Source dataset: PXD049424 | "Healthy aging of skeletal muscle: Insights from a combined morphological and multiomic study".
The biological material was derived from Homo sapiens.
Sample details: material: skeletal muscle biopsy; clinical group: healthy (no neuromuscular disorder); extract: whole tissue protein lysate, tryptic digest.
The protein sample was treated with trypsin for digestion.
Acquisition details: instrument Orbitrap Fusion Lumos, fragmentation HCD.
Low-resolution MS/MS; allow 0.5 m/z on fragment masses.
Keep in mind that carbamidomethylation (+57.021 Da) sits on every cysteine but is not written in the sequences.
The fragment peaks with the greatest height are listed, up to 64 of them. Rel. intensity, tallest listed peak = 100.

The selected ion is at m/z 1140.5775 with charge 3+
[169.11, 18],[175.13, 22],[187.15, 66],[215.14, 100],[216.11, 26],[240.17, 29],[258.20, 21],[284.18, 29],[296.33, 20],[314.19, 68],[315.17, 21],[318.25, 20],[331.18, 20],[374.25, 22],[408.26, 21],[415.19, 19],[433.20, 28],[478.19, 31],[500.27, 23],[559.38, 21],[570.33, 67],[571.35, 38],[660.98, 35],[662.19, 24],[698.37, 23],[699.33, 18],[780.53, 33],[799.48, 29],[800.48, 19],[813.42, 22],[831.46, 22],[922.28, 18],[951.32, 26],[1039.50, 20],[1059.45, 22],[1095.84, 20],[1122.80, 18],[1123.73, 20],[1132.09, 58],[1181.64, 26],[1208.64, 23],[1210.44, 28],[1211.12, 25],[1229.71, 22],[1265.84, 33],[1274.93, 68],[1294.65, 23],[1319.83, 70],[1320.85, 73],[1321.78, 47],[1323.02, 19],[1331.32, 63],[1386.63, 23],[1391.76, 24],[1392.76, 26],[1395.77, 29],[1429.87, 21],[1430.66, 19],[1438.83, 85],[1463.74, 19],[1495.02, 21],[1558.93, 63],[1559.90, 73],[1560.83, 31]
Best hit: DVVMTDTSLTEEQAGPGEPAAPYFITKPVVQK as its M+1 isotope
Estimated confidence: toss-up, 40%
Also possible: DVVMTDTSLTEEQAGPGEPAAPYFITKPVVQ[+0.9840]K (long shot, 20%)
Assignments (best match):
[169.11, 18] = ?,[175.13, 22] = ?,[187.15, 66] = a2,[215.14, 100] = b2,[216.11, 26] = ?,[240.17, 29] = ?,[258.20, 21] = y2-NH3,[284.18, 29] = ?,[296.33, 20] = ?,[314.19, 68] = b3,[315.17, 21] = ?,[318.25, 20] = ?,[331.18, 20] = b6^2,[374.25, 22] = y3,[408.26, 21] = ?,[415.19, 19] = ?,[433.20, 28] = ?,[478.19, 31] = ?,[500.27, 23] = ?,[559.38, 21] = ?,[570.33, 67] = y5,[571.35, 38] = ?,[660.98, 35] = ?,[662.19, 24] = ?,[698.37, 23] = y6,[699.33, 18] = ?,[780.53, 33] = ?,[799.48, 29] = y7,[800.48, 19] = y7 M+1,[813.42, 22] = ?,[831.46, 22] = b8-H2O,[922.28, 18] = ?,[951.32, 26] = ?,[1039.50, 20] = ?,[1059.45, 22] = ?,[1095.84, 20] = ?,[1122.80, 18] = ?,[1123.73, 20] = ?,[1132.09, 58] = ?,[1181.64, 26] = ?,[1208.64, 23] = ?,[1210.44, 28] = ?,[1211.12, 25] = ?,[1229.71, 22] = ?,[1265.84, 33] = ?,[1274.93, 68] = ?,[1294.65, 23] = ?,[1319.83, 70] = y11,[1320.85, 73] = ?,[1321.78, 47] = ?,[1323.02, 19] = ?,[1331.32, 63] = ?,[1386.63, 23] = ?,[1391.76, 24] = ?,[1392.76, 26] = ?,[1395.77, 29] = ?,[1429.87, 21] = ?,[1430.66, 19] = ?,[1438.83, 85] = ?,[1463.74, 19] = ?,[1495.02, 21] = ?,[1558.93, 63] = y14,[1559.90, 73] = y14 M+1,[1560.83, 31] = ?